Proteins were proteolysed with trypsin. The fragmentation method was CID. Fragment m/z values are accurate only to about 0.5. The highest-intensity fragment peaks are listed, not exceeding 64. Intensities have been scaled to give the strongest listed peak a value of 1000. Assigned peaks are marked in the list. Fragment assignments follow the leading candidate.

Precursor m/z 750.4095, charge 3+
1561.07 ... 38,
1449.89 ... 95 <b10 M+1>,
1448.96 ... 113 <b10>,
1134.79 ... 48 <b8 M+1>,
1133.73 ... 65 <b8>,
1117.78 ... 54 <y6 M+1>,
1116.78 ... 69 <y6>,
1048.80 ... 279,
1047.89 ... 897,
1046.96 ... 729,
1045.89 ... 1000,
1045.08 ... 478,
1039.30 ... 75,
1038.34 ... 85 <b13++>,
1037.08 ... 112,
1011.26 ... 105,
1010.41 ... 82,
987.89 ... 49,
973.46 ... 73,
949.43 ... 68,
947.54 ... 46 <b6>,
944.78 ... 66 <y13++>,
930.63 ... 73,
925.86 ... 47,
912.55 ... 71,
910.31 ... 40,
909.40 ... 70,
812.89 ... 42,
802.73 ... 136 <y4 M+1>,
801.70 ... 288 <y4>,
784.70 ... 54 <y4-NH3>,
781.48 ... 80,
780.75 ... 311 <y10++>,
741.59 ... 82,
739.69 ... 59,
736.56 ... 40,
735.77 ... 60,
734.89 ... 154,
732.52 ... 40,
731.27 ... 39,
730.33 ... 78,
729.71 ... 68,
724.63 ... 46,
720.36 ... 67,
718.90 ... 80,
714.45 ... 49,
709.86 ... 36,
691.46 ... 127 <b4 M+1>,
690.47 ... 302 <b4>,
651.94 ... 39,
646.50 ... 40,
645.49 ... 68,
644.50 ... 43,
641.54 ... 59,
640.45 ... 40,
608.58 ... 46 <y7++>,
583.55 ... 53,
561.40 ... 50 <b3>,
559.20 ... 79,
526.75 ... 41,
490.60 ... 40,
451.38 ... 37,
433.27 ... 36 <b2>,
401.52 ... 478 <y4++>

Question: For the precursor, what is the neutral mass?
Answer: 2248.207 Da, the result of (m/z minus 1.00728) times 3.

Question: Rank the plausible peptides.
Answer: (+304.21)-GAQEPC(+57.02)SVWEPPK(+304.21)R (almost certain, 99%)

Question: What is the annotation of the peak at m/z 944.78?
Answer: m/z 944.78: y13++, the last 13 residues (AQEPCSVWEPPKR), charge 2+.

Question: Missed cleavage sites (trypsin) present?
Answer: 1 skipped, after K13.